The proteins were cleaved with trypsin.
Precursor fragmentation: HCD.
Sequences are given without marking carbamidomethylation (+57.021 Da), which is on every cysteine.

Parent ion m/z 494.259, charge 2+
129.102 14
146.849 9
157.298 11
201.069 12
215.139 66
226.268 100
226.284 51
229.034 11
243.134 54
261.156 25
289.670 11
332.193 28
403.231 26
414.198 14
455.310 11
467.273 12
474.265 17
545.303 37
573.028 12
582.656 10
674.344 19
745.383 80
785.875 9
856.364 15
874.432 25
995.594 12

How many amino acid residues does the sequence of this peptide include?
Residues: 9.

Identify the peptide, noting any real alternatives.
LEEAAADLR, 95%

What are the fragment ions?
215.139 a2
243.134 b2
403.231 y3
474.265 y4
545.303 y5
745.383 y7
874.432 y8